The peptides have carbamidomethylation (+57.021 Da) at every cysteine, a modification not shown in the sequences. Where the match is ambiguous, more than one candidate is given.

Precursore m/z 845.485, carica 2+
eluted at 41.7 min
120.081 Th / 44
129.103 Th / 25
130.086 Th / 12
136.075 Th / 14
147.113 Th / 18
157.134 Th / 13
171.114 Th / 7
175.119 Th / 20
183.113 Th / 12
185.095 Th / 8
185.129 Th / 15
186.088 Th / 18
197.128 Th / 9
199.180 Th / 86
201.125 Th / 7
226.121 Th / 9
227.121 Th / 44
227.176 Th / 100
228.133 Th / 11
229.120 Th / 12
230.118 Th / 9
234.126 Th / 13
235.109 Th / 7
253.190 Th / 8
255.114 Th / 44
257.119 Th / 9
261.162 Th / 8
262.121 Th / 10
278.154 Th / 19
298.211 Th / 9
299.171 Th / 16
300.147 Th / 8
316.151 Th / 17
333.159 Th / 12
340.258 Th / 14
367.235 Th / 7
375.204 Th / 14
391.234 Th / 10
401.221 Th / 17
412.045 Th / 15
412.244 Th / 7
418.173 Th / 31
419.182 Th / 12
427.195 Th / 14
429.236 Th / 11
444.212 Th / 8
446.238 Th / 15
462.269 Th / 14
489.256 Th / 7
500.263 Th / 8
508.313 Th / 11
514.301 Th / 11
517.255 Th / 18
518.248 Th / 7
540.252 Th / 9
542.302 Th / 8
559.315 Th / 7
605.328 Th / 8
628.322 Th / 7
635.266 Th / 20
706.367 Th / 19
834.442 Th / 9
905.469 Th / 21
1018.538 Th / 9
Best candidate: ILLANFLAQTE(me)ALMK
Probability: 90%
Other contenders: none
Mods: methylation on E11; Theoretical neutral mass: 1688.9535 Da; Intensity explained: 47%; Cleavages seen: 11 of 14; Measured neutral mass: 1688.955 Da; Order taken from the database: A4-F6
Assignments:
F immonium 120.081
y1-H2O+ 129.103
y1-NH3+ 130.086
y1+ 147.113
a2+ 199.180
b2+ 227.176
y2+ 278.154
int LLA 298.211
int LAN 299.171
int TE(me)A 316.151
b3+ 340.258
int NFL 375.204
y3+ 391.234
int LANF 446.238
y4+ 462.269
b5-NH3+ 508.313
y5+ 605.328
y6+ 706.367
y7+ 834.442
y8+ 905.469
y9+ 1018.538

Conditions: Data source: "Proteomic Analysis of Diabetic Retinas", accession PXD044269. The sample was taken from Mus musculus. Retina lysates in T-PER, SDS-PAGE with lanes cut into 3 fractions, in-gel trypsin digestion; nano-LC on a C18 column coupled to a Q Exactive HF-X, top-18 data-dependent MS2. The sample: strain: C57BL/6J; material: retina; extract: global proteome (no glycan enrichment). Enzymatic digestion was performed using trypsin. The fragments were produced by HCD.